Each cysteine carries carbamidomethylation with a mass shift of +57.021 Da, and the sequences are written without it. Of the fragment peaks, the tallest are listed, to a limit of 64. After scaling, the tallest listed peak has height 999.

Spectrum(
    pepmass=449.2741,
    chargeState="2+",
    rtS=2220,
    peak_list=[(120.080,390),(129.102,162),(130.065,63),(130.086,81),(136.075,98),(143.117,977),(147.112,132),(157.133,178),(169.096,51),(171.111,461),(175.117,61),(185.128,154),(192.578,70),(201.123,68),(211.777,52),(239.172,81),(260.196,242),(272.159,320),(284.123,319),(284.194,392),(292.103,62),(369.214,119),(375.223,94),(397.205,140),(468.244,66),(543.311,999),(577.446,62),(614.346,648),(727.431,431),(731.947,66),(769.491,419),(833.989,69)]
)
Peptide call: GLLAPADLK, probability 0.99
Elemental formula: C41H72N10O12
Calculated mass: 896.5331 Da
Explained intensity: 77%
Backbone bonds with an ion: 6 of 8
From protein: Serine/threonine-protein phosphatase 2A regulatory subunit rsa-1 (rsa-1, O02217)
Location: 255-263
Taxon: Caenorhabditis elegans
Neutral mass: 896.534 Da
Stretches of unproven order: G1-L2, P5-A6
Interpreted peaks:
543.311  y5+
143.117  a2+
614.346  y6+
171.111  b2+
727.431  y7+
284.194  b3+
272.159  y5++
284.123  internal PAD
260.196  y2+
157.133  internal LA-CO
129.102  y1-H2O+
185.128  internal LA
397.205  internal PADL
147.112  y1+
375.223  y3+
130.086  y1-NH3+
169.096  internal AP

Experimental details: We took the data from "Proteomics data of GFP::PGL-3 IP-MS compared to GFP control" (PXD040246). The sample material stems from Caenorhabditis elegans. The sample: material: embryos; treatment: heat stress (26 °C); extract: GFP-Trap immunoprecipitation. For digestion, trypsin was used. Acquired on Orbitrap Exploris 480 with HCD.